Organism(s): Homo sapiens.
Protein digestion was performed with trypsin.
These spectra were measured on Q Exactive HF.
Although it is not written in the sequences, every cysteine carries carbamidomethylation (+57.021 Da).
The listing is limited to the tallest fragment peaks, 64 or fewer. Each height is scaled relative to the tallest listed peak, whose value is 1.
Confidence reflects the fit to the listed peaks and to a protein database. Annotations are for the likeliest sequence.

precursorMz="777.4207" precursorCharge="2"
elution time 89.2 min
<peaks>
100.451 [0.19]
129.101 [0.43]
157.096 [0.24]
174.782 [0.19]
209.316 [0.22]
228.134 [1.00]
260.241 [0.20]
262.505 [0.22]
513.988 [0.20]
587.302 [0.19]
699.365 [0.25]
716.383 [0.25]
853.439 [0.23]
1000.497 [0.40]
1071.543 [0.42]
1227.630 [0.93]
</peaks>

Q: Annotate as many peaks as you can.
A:
- y5, 716.383
- y6 +H, 853.439
- y7 +F, 1000.497
- y8 +A, 1071.543
- y10 +GV, 1227.630
- y12++ +AV, 699.365
- b2 +GV, 157.096
- b3 +A, 228.134
- a2, 129.101

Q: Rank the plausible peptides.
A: GVAVGVAFHYHLQR
Conf.: very strong